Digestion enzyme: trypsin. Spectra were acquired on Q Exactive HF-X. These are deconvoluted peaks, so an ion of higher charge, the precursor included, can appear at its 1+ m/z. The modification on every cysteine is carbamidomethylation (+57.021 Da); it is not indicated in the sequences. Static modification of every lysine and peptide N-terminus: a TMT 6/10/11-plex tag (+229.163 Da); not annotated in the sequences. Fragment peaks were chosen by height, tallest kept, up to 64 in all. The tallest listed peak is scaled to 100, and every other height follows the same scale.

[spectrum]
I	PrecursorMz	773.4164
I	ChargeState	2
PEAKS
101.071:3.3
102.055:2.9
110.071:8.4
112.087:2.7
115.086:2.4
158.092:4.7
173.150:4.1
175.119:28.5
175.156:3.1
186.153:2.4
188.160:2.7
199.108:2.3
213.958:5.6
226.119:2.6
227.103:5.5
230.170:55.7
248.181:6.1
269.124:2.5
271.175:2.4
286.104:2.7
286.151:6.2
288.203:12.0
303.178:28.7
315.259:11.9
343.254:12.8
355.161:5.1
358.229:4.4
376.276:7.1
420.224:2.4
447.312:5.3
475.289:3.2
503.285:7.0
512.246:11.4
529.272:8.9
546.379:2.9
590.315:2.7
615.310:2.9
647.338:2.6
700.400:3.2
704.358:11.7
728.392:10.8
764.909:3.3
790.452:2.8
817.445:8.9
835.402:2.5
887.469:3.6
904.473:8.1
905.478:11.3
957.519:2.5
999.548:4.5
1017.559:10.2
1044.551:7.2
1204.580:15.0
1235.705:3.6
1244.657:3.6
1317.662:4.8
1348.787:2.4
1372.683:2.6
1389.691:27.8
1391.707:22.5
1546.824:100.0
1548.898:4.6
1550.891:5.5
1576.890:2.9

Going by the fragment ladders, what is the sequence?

The precursor m/z of 773.4164 at charge 2+ translates to a neutral mass of 1544.818 Da.

y series from the C-terminal end, starting value H2O + H+ (19.018):
y1 175.119: +156.101 = R
y2 303.178: +128.059 = Q
y4 529.272: +226.094 = a gap that may be E + P (this step gives no order)
Taking the last y ion from MH+ leaves 1016.55 = a gap (residues unknown)

We read the b series from the N-terminus, starting from a proton (1.007):
b1 343.254: +342.247 = L/I with the terminal +229.16
b2 503.285: +160.031 = C(+57.02)
b3 590.315: +87.030 = S
b4 647.338: +57.023 = G
b5 704.358: +57.020 = G
b6 817.445: +113.087 = L/I
b7 904.473: +87.028 = S
b8 1017.559: +113.086 = L/I

Sequence with mass gaps: LCSGGLSL[226.094]QR. Mass does not tell L from I, so L stands for either.

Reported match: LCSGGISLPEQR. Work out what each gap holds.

226.094 Da is PE, whose residues add up to 226.095.
Its calculated mass is 1544.818 Da, and the precursor gives 1544.818.

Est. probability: 0.99
Peak labels: imm(Q) at 101.071, imm(E) at 102.055, imm(R-NH3) at 112.087, y1-NH3 at 158.092, y1 at 175.119, tag ion at 230.170, y2-NH3 at 286.151, y2 at 303.178, a1 at 315.259, b1 at 343.254, internal PEQ at 355.161, a2 at 475.289, b2 at 503.285, y4-NH3 at 512.246, y4 at 529.272, b3 at 590.315, b4 at 647.338, b5 at 704.358, prec-NH3^2 at 764.909, b6 at 817.445, b7 at 904.473, b8-H2O at 999.548, b8 at 1017.559